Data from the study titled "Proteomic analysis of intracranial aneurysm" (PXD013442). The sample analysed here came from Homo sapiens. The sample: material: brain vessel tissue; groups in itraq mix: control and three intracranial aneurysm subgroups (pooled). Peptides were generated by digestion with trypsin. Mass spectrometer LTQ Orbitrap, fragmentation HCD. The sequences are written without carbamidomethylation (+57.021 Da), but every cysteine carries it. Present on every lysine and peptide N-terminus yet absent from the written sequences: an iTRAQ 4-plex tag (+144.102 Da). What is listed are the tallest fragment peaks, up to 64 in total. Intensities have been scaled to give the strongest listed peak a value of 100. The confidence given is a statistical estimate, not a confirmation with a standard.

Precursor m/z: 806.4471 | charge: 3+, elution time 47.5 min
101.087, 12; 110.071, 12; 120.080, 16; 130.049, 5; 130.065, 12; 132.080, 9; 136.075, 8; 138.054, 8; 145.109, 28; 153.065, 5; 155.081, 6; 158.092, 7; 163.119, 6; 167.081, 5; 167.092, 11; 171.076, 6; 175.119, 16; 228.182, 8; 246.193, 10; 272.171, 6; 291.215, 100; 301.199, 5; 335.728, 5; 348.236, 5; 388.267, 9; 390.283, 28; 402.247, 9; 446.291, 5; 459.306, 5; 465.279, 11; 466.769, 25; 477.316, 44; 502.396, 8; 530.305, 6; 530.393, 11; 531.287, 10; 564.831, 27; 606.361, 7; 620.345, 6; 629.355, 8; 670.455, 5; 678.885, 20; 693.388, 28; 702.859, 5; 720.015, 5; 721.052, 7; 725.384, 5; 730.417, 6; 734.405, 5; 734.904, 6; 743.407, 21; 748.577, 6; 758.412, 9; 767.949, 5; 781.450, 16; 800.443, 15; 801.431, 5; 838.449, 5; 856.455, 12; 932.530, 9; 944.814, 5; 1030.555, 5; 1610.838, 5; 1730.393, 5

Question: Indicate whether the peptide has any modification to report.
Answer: No modification to report.

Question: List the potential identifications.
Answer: LKGTEDEVEKYSESVK
Probability correct: 0.99
Could also be: -

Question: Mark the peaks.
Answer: 136.075 imm Y, 145.109 tag ion, 291.215 y1, 335.728 b4-H2O^2, 390.283 y2, 402.247 int EK, 459.306 y3-H2O, 466.769 b6^2, 477.316 y3, 502.396 a2, 530.393 b2, 531.287 b7^2, 564.831 y7^2, 606.361 y4, 620.345 y8-H2O^2, 629.355 y8^2, 670.455 b4-H2O, 678.885 y9^2, 693.388 y5, 734.405 y10-H2O^2, 734.904 y10-H2O^2 iso1, 743.407 y10^2, 781.450 b10^2, 800.443 precursor-H2O^3, 838.449 y6-H2O, 856.455 y6, 932.530 b6

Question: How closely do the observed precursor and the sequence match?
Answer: m/z calculated: 806.4468. Resulting error: +0.4 ppm.

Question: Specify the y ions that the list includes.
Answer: y1, y2, y3, y4, y5, y6, y7, y8, y9 and y10.

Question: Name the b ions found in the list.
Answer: b2, b6, b7 and b10.

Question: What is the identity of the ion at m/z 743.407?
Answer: The signal at m/z 743.407 corresponds to y10^2, namely the last 10 residues (EVEKYSESVK), charge 2+.